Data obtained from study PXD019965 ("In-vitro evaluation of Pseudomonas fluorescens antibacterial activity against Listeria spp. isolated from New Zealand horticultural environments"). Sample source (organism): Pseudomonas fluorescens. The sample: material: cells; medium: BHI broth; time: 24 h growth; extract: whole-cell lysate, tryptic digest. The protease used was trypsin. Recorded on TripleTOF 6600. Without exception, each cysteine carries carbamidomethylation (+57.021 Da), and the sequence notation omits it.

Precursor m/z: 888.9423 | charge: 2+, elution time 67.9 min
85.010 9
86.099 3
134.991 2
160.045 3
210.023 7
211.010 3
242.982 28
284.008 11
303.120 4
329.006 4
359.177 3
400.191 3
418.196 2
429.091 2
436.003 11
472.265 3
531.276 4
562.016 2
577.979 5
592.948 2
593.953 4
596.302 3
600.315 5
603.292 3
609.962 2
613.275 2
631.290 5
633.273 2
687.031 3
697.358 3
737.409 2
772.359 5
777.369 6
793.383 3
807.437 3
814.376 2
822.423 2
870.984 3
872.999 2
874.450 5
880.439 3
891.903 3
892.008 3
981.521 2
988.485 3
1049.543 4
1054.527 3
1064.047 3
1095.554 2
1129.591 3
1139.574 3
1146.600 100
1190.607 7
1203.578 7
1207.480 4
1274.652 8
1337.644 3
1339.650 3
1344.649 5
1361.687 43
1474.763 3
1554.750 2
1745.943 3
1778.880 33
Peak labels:
mz,ion
86.099,immonium L/I
359.177,int NMI
603.292,a6
613.275,b6-H2O
631.290,b6
807.437,y7
880.439,precursor-NH3^2
1049.543,y9
1146.600,y10
1274.652,y11
1344.649,y12-NH3
1361.687,y12
1474.763,y13
Rank 1: GNMISQPNQASEVVFR
Assignment confidence: 90%
Other candidates: n/a
Mods: none; Molecular formula: C75H121N23O25S; Calculated monoisotopic mass: 1775.8625 Da; Matched intensity: 42%; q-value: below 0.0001; Protein match: Tol-Pal system protein TolB (tolB, C3JYS2); Observed mass: 1775.870 Da; Residues whose order the peaks leave open: G1-M3, N8-Q9, A10-R16